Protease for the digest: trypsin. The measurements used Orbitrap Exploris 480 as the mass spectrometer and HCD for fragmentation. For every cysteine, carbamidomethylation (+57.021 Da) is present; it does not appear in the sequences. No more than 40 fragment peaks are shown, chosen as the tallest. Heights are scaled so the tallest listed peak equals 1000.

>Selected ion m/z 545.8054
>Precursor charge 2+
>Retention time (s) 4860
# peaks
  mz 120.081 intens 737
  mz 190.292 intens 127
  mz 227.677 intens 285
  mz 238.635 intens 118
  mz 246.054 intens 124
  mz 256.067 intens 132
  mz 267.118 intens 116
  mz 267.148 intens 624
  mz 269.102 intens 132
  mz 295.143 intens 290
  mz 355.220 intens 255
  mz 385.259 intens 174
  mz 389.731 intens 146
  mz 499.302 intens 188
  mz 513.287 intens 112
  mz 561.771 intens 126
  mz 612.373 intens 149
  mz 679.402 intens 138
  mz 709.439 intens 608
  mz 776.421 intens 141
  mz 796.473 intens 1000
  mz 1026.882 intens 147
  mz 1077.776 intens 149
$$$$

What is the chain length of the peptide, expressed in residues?
A total of 9 residues.

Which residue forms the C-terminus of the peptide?
Arginine [R].

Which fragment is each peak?
385.259	y3+ +PIR
499.302	y4+ +N
709.439	y6+ +PL
355.220	y6++
796.473	y7+ +S
295.143	b2+ +FF
389.731	y7-H2O++
267.148	a2+
120.081	F immonium

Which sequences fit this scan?
FFSPLNPIR 99%

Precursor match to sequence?
Since the calculated m/z is 545.8058, the error works out to -0.8 ppm.

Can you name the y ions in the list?
y3, y4, y6 and y7.